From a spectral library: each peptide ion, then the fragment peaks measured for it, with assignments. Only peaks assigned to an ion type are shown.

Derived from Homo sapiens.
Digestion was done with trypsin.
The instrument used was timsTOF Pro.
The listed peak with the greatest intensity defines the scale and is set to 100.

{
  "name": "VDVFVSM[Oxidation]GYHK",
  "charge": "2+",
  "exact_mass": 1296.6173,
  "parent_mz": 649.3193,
  "peaks": [
  {"mz": 215.104, "intensity": 18, "ion": "b2"},
  {"mz": 221.090, "intensity": 7, "ion": "internal-GY"},
  {"mz": 286.177, "intensity": 11, "ion": "a3"},
  {"mz": 314.171, "intensity": 28, "ion": "b3"},
  {"mz": 419.201, "intensity": 11, "ion": "y7^2"},
  {"mz": 461.243, "intensity": 18, "ion": "b4"},
  {"mz": 483.737, "intensity": 8, "ion": "y8-18^2"},
  {"mz": 492.733, "intensity": 11, "ion": "y8^2"},
  {"mz": 504.260, "intensity": 8, "ion": "y4"},
  {"mz": 542.295, "intensity": 6, "ion": "b5-18"},
  {"mz": 651.291, "intensity": 13, "ion": "y5"},
  {"mz": 674.322, "intensity": 58, "ion": "y6-64"},
  {"mz": 738.324, "intensity": 100, "ion": "y6"},
  {"mz": 773.393, "intensity": 57, "ion": "y7-64"},
  {"mz": 820.380, "intensity": 8, "ion": "y7-17"},
  {"mz": 837.395, "intensity": 81, "ion": "y7"},
  {"mz": 920.461, "intensity": 49, "ion": "y8-64"},
  {"mz": 984.457, "intensity": 70, "ion": "y8"},
  {"mz": 1083.525, "intensity": 12, "ion": "y9"},
  {"mz": 1198.557, "intensity": 11, "ion": "y10"}
]
}
Estimated confidence: 0.98

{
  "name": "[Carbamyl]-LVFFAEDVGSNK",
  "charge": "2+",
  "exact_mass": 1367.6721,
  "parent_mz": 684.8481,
  "peaks": [
  {"mz": 256.170, "intensity": 13, "ion": "b2"},
  {"mz": 295.142, "intensity": 5, "ion": "internal-FF"},
  {"mz": 316.115, "intensity": 6, "ion": "internal-AED"},
  {"mz": 348.192, "intensity": 16, "ion": "y3"},
  {"mz": 403.236, "intensity": 22, "ion": "b3"},
  {"mz": 405.214, "intensity": 15, "ion": "y4"},
  {"mz": 463.186, "intensity": 7, "ion": "internal-FAED"},
  {"mz": 504.286, "intensity": 9, "ion": "y5"},
  {"mz": 619.300, "intensity": 32, "ion": "y6"},
  {"mz": 621.337, "intensity": 5, "ion": "b5"},
  {"mz": 730.335, "intensity": 11, "ion": "y7-18"},
  {"mz": 748.348, "intensity": 26, "ion": "y7"},
  {"mz": 801.363, "intensity": 9, "ion": "y8-18"},
  {"mz": 819.386, "intensity": 92, "ion": "y8"},
  {"mz": 948.456, "intensity": 5, "ion": "y9-18"},
  {"mz": 966.454, "intensity": 100, "ion": "y9"},
  {"mz": 1096.504, "intensity": 5, "ion": "y10-17"},
  {"mz": 1113.522, "intensity": 56, "ion": "y10"},
  {"mz": 1212.582, "intensity": 21, "ion": "y11"}
]
}
Estimated confidence: 0.85

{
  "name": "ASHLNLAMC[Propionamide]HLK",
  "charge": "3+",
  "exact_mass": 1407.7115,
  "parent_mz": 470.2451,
  "peaks": [
  {"mz": 278.125, "intensity": 7, "ion": "b3-18"},
  {"mz": 296.137, "intensity": 37, "ion": "b3"},
  {"mz": 381.224, "intensity": 17, "ion": "a4"},
  {"mz": 397.257, "intensity": 29, "ion": "y3"},
  {"mz": 409.221, "intensity": 38, "ion": "b4"},
  {"mz": 443.156, "intensity": 47, "ion": "internal-MC[Propionamide]H"},
  {"mz": 452.228, "intensity": 13, "ion": "internal-SHLN"},
  {"mz": 495.269, "intensity": 11, "ion": "a5"},
  {"mz": 505.252, "intensity": 15, "ion": "b5-18"},
  {"mz": 514.187, "intensity": 9, "ion": "internal-AMC[Propionamide]H"},
  {"mz": 523.263, "intensity": 100, "ion": "b5"},
  {"mz": 556.236, "intensity": 19, "ion": "internal-MC[Propionamide]HL"},
  {"mz": 571.300, "intensity": 59, "ion": "y4"},
  {"mz": 608.352, "intensity": 20, "ion": "a6"},
  {"mz": 636.347, "intensity": 42, "ion": "b6"},
  {"mz": 702.343, "intensity": 71, "ion": "y5"},
  {"mz": 707.385, "intensity": 20, "ion": "b7"},
  {"mz": 773.378, "intensity": 39, "ion": "y6"}
]
}
Estimated confidence: 0.99

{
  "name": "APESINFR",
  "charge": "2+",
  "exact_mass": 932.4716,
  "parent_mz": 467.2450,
  "peaks": [
  {"mz": 270.144, "intensity": 7, "ion": "a3"},
  {"mz": 322.188, "intensity": 5, "ion": "y2"},
  {"mz": 419.203, "intensity": 8, "ion": "y3-17"},
  {"mz": 422.722, "intensity": 15, "ion": "y7-18^2"},
  {"mz": 431.725, "intensity": 24, "ion": "y7^2"},
  {"mz": 436.236, "intensity": 14, "ion": "y3"},
  {"mz": 549.319, "intensity": 10, "ion": "y4"},
  {"mz": 636.347, "intensity": 77, "ion": "y5"},
  {"mz": 747.379, "intensity": 19, "ion": "y6-18"},
  {"mz": 765.389, "intensity": 100, "ion": "y6"},
  {"mz": 862.445, "intensity": 19, "ion": "y7"}
]
}
Estimated confidence: 0.99